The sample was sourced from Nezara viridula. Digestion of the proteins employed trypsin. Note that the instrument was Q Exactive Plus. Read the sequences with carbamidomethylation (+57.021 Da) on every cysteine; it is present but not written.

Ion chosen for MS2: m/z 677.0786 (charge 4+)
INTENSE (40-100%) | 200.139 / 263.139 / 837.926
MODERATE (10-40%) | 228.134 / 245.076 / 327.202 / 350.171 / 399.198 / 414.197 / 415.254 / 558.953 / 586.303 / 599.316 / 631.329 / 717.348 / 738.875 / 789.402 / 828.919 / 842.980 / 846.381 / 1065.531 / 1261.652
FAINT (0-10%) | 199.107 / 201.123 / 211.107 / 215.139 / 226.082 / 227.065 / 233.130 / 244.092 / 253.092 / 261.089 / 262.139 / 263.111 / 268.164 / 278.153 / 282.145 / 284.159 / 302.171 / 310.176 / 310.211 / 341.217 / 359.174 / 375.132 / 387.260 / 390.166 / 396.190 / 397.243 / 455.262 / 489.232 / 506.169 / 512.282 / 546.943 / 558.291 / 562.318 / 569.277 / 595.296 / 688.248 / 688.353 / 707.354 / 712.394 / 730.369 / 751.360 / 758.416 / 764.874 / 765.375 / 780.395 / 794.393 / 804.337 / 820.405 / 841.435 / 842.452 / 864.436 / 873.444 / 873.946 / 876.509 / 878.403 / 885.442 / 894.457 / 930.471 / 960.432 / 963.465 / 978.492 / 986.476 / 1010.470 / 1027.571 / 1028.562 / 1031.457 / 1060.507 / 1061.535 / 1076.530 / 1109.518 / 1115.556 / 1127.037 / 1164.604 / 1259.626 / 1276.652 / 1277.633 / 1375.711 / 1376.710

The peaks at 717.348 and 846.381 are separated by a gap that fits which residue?
Delta = 129.033; match: glutamate (E) (residue mass 129.043).

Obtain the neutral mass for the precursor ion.
Result 2704.285 Da; calc: (m/z − 1.00728) × 4.

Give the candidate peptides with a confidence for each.
NLVQMMENAPTTNPVSHEISIHDK
Confidence in the match: very high, 99%
Alternative assignments: nothing close

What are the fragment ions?
262.139 = y2 +DK | 399.198 = y3 +H | 512.282 = y4 +I | 599.316 = y5 +S | 712.394 = y6 +I | 841.435 = y7 +E | 978.492 = y8 +H | 1065.531 = y9 +S | 1164.604 = y10 +V | 1261.652 = y11 +P | 631.329 = y11 2+ | 1375.711 = y12 +N | 688.353 = y12 2+ | 738.875 = y13 2+ +T | 789.402 = y14 2+ +T | 837.926 = y15 2+ +P | 558.953 = y15 3+ | 873.444 = y16 2+ +A | 930.471 = y17 2+ +N | 1060.507 = y19 2+ +ME | 707.354 = y19 3+ | 864.436 = y23 3+ | 228.134 = b2 +NL | 327.202 = b3 +V | 455.262 = b4 +Q | 586.303 = b5 +M | 717.348 = b6 +M | 846.381 = b7 +E | 960.432 = b8 +N | 1031.457 = b9 +A | 730.369 = y13-NH3 2+ | 780.395 = y14-H2O 2+ | 828.919 = y15-H2O 2+ | 986.476 = y18-NH3 2+ | 211.107 = b2-NH3 | 310.176 = b3-NH3 | 569.277 = b5-NH3 | 200.139 = a2 | 199.107 = internal PT | 201.123 = internal IS | 226.082 = internal EN-H2O | 244.092 = internal EN | 253.092 = internal HD | 261.089 = internal ME | 284.159 = internal PVS | 341.217 = internal LVQ | 359.174 = internal VQM | 375.132 = internal MEN | 414.197 = internal PTTN | 873.946 = y16 2+ 13C | 1376.710 = y12 13C